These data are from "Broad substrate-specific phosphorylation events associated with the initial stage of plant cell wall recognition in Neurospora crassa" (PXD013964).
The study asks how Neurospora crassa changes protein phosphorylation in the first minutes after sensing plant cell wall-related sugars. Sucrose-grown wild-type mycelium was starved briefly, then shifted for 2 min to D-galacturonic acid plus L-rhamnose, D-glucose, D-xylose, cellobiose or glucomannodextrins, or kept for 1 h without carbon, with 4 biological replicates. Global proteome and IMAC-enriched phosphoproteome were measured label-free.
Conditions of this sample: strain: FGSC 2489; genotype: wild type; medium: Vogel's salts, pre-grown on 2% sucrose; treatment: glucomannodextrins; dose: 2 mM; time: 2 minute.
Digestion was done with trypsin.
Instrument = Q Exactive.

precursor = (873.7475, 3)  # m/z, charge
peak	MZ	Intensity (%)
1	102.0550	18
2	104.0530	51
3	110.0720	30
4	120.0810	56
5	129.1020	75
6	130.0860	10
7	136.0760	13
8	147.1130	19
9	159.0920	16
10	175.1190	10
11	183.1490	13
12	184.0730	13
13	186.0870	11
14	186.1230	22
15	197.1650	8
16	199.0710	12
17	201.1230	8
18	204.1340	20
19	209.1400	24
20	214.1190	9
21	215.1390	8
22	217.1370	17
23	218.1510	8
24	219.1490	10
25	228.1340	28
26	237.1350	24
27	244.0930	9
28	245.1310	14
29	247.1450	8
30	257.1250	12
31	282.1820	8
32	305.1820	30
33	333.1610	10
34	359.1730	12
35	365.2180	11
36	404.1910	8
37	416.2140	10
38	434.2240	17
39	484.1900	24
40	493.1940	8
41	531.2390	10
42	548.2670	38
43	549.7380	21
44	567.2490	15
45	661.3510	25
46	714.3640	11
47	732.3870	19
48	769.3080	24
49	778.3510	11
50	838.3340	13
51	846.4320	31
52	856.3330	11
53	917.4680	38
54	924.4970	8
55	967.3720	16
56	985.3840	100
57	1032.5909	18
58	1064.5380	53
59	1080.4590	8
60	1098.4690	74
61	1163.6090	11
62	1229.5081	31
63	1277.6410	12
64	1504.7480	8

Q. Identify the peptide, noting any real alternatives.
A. HVNTDSDSELMLNVFANALNETGK
Estimated probability: 99%

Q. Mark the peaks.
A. 102.0550 imm E | 104.0530 imm M | 110.0720 imm H | 120.0810 imm F | 129.1020 y1-18 | 130.0860 y1-17 | 147.1130 y1 | 186.0870 int AN | 186.1230 y2-18 | 204.1340 y2 | 209.1400 a2 | 214.1190 int VN | 217.1370 int LM-28 | 219.1490 int VF-28 | 228.1340 int LN | 237.1350 b2 | 244.0930 int NE | 245.1310 int LM | 247.1450 int VF | 257.1250 int ANA | 305.1820 y3 | 359.1730 int MLN | 404.1910 int FANA | 416.2140 y4-18 | 434.2240 y4 | 484.1900 b9-18^2+ | 493.1940 b9^2+ | 531.2390 y5-17 | 548.2670 y5 | 549.7380 b10^2+ | 567.2490 b5 | 661.3510 y6 | 732.3870 y7 | 769.3080 b7 | 778.3510 b14^2+ | 838.3340 b8-18 | 846.4320 y8 | 856.3330 b8 | 917.4680 y9 | 967.3720 b9-18 | 985.3840 b9 | 1064.5380 y10 | 1080.4590 b10-18 | 1098.4690 b10 | 1163.6090 y11 | 1229.5081 b11 | 1277.6410 y12 | 1504.7480 y14-17

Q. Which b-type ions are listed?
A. b2, b5, b7, b8, b9, b10, b11 and b14.